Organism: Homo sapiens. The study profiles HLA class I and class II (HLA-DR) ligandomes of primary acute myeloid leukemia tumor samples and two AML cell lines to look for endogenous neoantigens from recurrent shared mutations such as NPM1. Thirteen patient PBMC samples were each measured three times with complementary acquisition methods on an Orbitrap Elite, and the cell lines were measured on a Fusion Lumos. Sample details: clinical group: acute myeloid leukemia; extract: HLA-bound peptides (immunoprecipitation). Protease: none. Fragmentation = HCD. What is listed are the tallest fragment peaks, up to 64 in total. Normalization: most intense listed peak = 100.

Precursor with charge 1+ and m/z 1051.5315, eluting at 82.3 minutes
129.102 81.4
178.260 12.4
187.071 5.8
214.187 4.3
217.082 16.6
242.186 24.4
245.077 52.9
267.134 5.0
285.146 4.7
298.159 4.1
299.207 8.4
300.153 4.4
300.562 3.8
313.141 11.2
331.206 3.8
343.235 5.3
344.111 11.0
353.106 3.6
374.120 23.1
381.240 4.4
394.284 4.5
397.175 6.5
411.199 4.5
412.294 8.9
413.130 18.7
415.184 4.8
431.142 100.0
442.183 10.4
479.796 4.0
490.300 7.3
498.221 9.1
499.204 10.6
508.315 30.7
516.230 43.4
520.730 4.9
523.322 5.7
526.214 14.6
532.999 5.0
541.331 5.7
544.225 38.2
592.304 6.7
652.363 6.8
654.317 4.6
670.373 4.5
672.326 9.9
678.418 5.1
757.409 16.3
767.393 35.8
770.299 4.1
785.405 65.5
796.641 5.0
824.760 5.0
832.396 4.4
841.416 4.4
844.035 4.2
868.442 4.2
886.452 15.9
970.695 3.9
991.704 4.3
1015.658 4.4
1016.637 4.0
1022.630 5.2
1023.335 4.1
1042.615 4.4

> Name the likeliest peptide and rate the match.
DEEGLKLTF (confidence 0.99)

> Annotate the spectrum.
187.071 EG internal, 217.082 a2, 242.186 LK internal, 245.077 b2, 267.134 y2, 299.207 GLK internal, 343.235 KLT internal, 374.120 b3, 412.294 GLKL internal, 413.130 b4-H2O, 431.142 b4, 490.300 y4-H2O, 508.315 y4, 516.230 a5, 526.214 b5-H2O, 544.225 b5, 672.326 b6, 678.418 y6, 757.409 a7, 767.393 b7-H2O, 785.405 b7, 868.442 b8-H2O, 886.452 b8

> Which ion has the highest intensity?
The peak at m/z 431.142 belongs to b4, i.e. the first 4 residues (DEEG), charge 1+.

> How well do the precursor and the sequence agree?
That is an error of +0.8 ppm, since the calculated m/z is 1051.5306.

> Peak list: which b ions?
b2, b3, b4, b5, b6, b7 and b8.